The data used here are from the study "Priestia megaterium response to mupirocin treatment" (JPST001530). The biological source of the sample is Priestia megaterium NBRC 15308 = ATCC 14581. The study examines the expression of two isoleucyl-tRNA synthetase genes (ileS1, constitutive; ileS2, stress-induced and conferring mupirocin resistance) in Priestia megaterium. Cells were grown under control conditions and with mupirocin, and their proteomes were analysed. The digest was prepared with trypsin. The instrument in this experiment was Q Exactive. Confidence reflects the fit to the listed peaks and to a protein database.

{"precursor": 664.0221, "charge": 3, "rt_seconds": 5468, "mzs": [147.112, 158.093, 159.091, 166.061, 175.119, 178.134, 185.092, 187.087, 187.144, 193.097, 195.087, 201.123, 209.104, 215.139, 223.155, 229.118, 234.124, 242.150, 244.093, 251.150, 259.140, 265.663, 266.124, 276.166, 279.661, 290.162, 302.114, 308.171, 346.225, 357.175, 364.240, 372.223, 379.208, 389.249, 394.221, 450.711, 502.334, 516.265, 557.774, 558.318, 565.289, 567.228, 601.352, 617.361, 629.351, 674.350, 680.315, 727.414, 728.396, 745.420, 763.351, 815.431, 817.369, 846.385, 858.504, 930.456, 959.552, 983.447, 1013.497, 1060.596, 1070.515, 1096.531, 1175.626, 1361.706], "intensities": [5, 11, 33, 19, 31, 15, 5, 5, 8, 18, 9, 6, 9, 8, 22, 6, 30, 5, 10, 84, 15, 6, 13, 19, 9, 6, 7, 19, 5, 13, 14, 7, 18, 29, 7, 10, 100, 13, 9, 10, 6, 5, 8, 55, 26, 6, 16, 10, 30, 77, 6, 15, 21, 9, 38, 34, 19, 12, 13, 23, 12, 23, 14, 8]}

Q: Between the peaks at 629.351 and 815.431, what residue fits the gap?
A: Gap 186.080: tryptophan (W), residue mass 186.079.

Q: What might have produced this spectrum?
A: LHLGHAWDTTLQDILTR [very strong]

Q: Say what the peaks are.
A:
* 502.334 = y4
* 251.150 = b2
* 745.420 = y6
* 617.361 = y5
* 858.504 = y7
* 930.456 = b8
* 159.091 = Imm-W
* 175.119 = y1
* 728.396 = y6-NH3
* 389.249 = y3
* 629.351 = b6
* 1060.596 = y9
* 223.155 = a2
* 276.166 = y2
* 308.171 = int(HLG)
* 959.552 = y8
* 379.208 = int(LGHA)
* 259.140 = y2-NH3
* 815.431 = b7
* 1175.626 = y10
* 266.124 = int(GHA)
* 357.175 = int(LQD)
* 1013.497 = b9-H2O
* 158.093 = y1-NH3
* 244.093 = int(QD)
* 727.414 = y6-H2O
* 558.318 = b5
* 209.104 = int(HA)
* 279.661 = b5(2+)
* 195.087 = int(GH)
* 557.774 = b10-H2O(2+)
* 187.144 = int(TL-CO)
* 1361.706 = y11
* 215.139 = int(TL)
* 601.352 = a6
* 372.223 = y3-NH3
* 302.114 = int(WD)
* 201.123 = int(DI-CO)
* 229.118 = int(DI)
* 346.225 = b3-H2O
* 242.150 = int(LQ)

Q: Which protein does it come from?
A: Valine--tRNA ligase (valS, A0A0B6APW8), residues 55 to 71.